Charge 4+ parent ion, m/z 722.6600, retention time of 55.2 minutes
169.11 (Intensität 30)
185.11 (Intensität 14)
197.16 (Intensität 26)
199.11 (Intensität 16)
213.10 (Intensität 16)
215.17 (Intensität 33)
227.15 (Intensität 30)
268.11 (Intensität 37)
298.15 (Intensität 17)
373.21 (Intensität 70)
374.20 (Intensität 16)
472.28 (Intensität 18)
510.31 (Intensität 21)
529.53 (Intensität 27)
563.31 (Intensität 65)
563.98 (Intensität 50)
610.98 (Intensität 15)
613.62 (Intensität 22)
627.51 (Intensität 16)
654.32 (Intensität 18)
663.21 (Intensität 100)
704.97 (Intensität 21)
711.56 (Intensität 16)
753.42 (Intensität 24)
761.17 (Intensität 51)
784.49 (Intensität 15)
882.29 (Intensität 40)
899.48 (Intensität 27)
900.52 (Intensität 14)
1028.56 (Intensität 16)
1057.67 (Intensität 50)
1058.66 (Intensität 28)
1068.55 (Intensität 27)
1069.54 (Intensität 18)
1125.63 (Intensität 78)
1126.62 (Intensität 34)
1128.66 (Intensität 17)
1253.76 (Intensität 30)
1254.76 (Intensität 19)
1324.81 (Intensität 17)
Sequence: EIPVAPPKKPEAPIVPVPEAQEVVPEK 0.90
Elemental formula: C134H219N31O39 | Calculated mass: 2886.6106 Da | Error: +0.1 ppm | Source protein: Isoform 12 of Titin (TTN, Q8WZ42-12) | Measured neutral mass: 2886.611 Da | Residues the ladder does not order: E1-A5, P7-P10, E11-V17, A20-V23, P25-K27
Interpreted peaks:
169.11 (Intensität 30) [?]
185.11 (Intensität 14) [?]
197.16 (Intensität 26) [?]
199.11 (Intensität 16) [?]
213.10 (Intensität 16) [?]
215.17 (Intensität 33) [a_2]
227.15 (Intensität 30) [?]
268.11 (Intensität 37) [?]
298.15 (Intensität 17) [?]
373.21 (Intensität 70) [y_3]
374.20 (Intensität 16) [y_3 isotope]
472.28 (Intensität 18) [y_4]
510.31 (Intensität 21) [b_5]
529.53 (Intensität 27) [b_10^2+]
563.31 (Intensität 65) [y_10^2+]
563.98 (Intensität 50) [?]
610.98 (Intensität 15) [?]
613.62 (Intensität 22) [?]
627.51 (Intensität 16) [?]
654.32 (Intensität 18) [?]
663.21 (Intensität 100) [?]
704.97 (Intensität 21) [?]
711.56 (Intensität 16) [?]
753.42 (Intensität 24) [?]
761.17 (Intensität 51) [y_21^3+]
784.49 (Intensität 15) [?]
882.29 (Intensität 40) [b_17^2+]
899.48 (Intensität 27) [y_8]
900.52 (Intensität 14) [y_8 isotope]
1028.56 (Intensität 16) [y_9]
1057.67 (Intensität 50) [b_10]
1058.66 (Intensität 28) [b_10 isotope]
1068.55 (Intensität 27) [?]
1069.54 (Intensität 18) [?]
1125.63 (Intensität 78) [y_10]
1126.62 (Intensität 34) [y_10 isotope]
1128.66 (Intensität 17) [?]
1253.76 (Intensität 30) [?]
1254.76 (Intensität 19) [?]
1324.81 (Intensität 17) [?]

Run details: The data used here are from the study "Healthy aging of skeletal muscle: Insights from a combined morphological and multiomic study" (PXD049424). Sampled organism(s): Homo sapiens. Cleavage enzyme: trypsin. MS2 spectra: HCD, acquired on Orbitrap Fusion Lumos. Fragment tolerance: 0.5 m/z.